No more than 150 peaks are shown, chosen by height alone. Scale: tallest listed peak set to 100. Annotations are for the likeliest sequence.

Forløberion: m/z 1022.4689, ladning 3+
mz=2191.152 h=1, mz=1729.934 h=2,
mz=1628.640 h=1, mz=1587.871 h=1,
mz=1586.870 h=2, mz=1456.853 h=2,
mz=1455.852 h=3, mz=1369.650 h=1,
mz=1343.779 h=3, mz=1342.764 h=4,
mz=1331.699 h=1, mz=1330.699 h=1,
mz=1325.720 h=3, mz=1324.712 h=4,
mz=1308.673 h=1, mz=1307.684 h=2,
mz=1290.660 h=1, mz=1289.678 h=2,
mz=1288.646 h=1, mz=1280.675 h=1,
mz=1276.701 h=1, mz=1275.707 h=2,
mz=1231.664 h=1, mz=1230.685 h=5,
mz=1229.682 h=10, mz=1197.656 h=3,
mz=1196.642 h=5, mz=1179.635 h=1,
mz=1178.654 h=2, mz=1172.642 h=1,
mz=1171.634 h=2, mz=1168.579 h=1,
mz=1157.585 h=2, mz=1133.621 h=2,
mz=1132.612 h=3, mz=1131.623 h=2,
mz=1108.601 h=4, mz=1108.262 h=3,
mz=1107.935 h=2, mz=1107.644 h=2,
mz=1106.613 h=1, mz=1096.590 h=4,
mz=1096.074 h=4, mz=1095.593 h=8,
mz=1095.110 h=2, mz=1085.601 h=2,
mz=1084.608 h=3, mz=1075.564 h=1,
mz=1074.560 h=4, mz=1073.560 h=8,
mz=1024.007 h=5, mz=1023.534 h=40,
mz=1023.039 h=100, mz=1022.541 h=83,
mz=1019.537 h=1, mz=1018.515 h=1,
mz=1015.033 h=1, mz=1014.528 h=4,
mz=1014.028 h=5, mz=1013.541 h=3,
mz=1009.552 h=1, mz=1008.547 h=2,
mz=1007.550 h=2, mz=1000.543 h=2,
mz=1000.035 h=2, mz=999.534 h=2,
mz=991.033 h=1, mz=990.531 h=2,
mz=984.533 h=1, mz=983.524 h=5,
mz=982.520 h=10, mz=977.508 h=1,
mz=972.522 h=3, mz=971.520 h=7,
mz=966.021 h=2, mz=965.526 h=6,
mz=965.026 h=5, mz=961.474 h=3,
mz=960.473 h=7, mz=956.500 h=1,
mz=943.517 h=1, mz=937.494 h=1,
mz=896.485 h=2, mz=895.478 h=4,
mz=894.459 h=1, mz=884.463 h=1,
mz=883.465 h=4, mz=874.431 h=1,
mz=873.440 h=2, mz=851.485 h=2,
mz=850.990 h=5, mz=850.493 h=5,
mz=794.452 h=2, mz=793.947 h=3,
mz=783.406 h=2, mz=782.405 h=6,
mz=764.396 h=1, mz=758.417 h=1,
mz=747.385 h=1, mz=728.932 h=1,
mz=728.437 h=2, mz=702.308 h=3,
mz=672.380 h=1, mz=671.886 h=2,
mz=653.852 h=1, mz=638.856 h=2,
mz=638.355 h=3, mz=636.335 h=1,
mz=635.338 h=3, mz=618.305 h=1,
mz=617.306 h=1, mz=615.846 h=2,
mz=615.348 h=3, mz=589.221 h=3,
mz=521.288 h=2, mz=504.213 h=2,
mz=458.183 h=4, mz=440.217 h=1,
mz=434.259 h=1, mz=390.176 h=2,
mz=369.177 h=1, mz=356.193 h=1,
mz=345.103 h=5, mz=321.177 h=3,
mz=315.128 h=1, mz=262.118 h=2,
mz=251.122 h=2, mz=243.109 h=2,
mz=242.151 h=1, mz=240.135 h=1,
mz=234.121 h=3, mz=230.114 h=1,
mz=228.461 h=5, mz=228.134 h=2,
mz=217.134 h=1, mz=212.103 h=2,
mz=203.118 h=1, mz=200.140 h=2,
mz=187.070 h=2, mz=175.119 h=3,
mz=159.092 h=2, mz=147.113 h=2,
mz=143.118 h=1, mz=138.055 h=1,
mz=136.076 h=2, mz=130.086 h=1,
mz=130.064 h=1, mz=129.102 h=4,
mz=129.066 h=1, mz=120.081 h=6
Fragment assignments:
y1	147.11
y3	321.18
y4	434.26
y5	521.29
y6	635.34
y7	782.41
y8	895.48
y9	982.52
y10	1095.59
y11	1196.64
y12	1324.71
y19 2+	956.50
y1-H2O	129.10
y1-NH3	130.09
y7-H2O	764.40
y11-H2O	1178.65
y11-NH3	1179.64
y12-NH3	1307.68
y12-H2O 2+	653.85
a2	251.12
int(GGI)	228.13
int(GGIQ)	356.19
imm(F)	120.08
y7 M+1	783.41
y8 M+1	896.49
y9 M+1	983.52
y9 M+2	984.53
y10 M+1	1096.59
y11 M+1	1197.66
y12 M+1	1325.72
What it could be:
#1 FMGDEGSVDDTSSDAGGIQTLSLFNSLSSK (prob. 0.90)
Chemical formula: C128H201N33O52S | Theoretical neutral mass: 3064.3819 Da | Mass error: +1.0 ppm | Explained intensity: 16% | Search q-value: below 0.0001 | Protein's organism: Homo sapiens | Observed mass: 3064.385 Da | Order taken from the database: F1-T11, S12-I18
Apparently also in the isolation window: NFQNIFPPSATLHLSNIPPSVSEEDLKVLFSSNGGVVK, 4+, precursor 1021.29. Ions: b2 262.12, b3 390.18, b5 617.31, y10 1007.55, y11 1106.61

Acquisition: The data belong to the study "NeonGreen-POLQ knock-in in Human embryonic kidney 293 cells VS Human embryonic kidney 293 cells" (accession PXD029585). Species of origin: Homo sapiens. Pull-down of endogenously NeonGreen-tagged DNA polymerase theta (Polθ) from nuclear extracts of HEK-293T knock-in cells to identify its binding partners, compared with the same beads incubated in extracts of untagged parental HEK cells. The study addresses how Polθ repairs DNA double-strand breaks in mitosis and interacts with homologous recombination proteins; three independent experiments were analysed. Recorded for this sample: strain: HEK-293T; material: nuclear extract; extract: mNeonGreen-Trap immunoprecipitation. Digestion of the proteins employed trypsin. Acquisition: HCD on Orbitrap Exploris 480.